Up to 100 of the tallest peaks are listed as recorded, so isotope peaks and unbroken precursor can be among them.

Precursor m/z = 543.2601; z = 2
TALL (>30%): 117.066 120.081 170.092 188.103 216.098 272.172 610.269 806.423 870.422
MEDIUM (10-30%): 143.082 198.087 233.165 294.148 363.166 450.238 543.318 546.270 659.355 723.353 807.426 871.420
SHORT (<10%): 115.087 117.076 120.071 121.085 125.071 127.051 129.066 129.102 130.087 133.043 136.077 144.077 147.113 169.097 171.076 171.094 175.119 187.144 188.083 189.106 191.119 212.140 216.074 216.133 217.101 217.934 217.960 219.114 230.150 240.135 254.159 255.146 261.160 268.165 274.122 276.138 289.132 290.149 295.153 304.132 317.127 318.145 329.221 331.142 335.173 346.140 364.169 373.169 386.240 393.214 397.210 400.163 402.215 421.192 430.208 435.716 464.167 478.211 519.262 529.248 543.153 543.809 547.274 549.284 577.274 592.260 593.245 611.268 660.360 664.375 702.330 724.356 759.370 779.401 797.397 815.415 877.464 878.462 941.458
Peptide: (+57.02)-SAFLC(+57.02)GVM(+15.99)K, probability 0.85; other, probability 0.15
PTMs: carbamidomethylation on the N-terminus, carbamidomethylation on C5 and oxidation on M8 | Formula: C46H76N12O14S2 | Calculated monoisotopic mass: 1084.5045 Da | Precursor mass error: +1.0 ppm | Matched intensity: 73% | Cleavages seen: 8 of 8 | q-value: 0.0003 | Precursor neutral mass: 1084.506 Da
Assignments:
| m/z | ion |
|---|---|
| 117.066 | a1 |
| 120.081 | imm F |
| 121.085 | imm F isotope |
| 129.102 | y1-H2O |
| 130.087 | y1-NH3 |
| 133.043 | imm C(cam) |
| 147.113 | y1 |
| 188.103 | a2 |
| 189.106 | a2 isotope |
| 191.119 | internal-AF-CO |
| 198.087 | b2-H2O |
| 216.098 | b2 |
| 217.101 | b2 isotope |
| 219.114 | internal-AF |
| 230.150 | y2-CH4SO |
| 233.165 | internal-FL-CO |
| 261.160 | internal-FL |
| 274.122 | internal-LC(+57.02) |
| 276.138 | y2-H2O |
| 294.148 | y2 |
| 295.153 | y2 isotope |
| 304.132 | internal-GVM(+15.99) |
| 317.127 | internal-C(+57.02)GV |
| 329.221 | y3-CH4SO |
| 331.142 | internal-LC(+57.02)G |
| 335.173 | a3 |
| 363.166 | b3 |
| 364.169 | b3 isotope |
| 386.240 | y4-CH4SO |
| 393.214 | y3 |
| 421.192 | internal-FLC(+57.02) |
| 430.208 | internal-LC(+57.02)GV |
| 435.716 | y7++ |
| 450.238 | y4 |
| 464.167 | internal-C(+57.02)GVM(+15.99) |
| 478.211 | internal-FLC(+57.02)G |
| 546.270 | y5-CH4SO |
| 547.274 | y5-CH4SO isotope |
| 593.245 | y5-NH3 |
| 610.269 | y5 |
| 611.268 | y5 isotope |
| 659.355 | y6-CH4SO |
| 660.360 | y6-CH4SO isotope |
| 723.353 | y6 |
| 724.356 | y6 isotope |
| 806.423 | y7-CH4SO |
| 807.426 | y7-CH4SO isotope |
| 870.422 | y7 |
| 871.420 | y7 isotope |
| 877.464 | y8-CH4SO |
| 878.462 | y8-CH4SO isotope |
| 941.458 | y8 |

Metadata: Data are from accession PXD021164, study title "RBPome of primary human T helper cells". The sample material stems from Homo sapiens. The sample: material: CD4+ T helper cells (TH0 culture); treatment: UV crosslinking; extract: oligo-dT RNA interactome capture eluate, RNase treated. The proteins underwent trypsin digestion. Setup: Q Exactive HF, HCD.